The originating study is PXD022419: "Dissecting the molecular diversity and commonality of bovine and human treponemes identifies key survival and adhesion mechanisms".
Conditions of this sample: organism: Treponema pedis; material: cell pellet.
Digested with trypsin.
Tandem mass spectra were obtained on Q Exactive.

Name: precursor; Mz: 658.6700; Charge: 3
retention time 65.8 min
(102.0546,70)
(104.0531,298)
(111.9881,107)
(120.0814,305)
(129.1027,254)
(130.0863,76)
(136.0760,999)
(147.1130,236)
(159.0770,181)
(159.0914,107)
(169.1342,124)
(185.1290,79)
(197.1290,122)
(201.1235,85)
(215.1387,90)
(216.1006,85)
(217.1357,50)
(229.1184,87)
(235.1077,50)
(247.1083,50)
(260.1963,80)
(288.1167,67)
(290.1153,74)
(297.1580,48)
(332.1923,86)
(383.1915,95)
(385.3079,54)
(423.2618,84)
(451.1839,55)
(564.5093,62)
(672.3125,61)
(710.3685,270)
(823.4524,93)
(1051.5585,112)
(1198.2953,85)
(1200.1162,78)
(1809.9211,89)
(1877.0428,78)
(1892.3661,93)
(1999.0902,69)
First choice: TGMLATNYAVELSAEYLK
Posterior probability: 0.90
Modifications: none | Elemental formula: C88H140N20O29S | Monoisotopic mass: 1972.9816 Da | Error: +3.3 ppm | Intensity explained: 64% | From protein: pyridoxal kinase (thiD, S6A379) | Location: 78-95
Peak assignments:
immonium E	102.05
immonium M	104.05
y1-H2O	129.10
y1-NH3	130.09
immonium Y	136.08
y1	147.11
b2	159.08
internal LA	185.13
internal LS	201.12
internal VE	229.12
internal YA	235.11
y2	260.20
internal SAE	288.12
b3	290.12
y3	423.26
internal SAEY	451.18
b7-NH3	672.31
y6	710.37
y7	823.45
y9	1051.56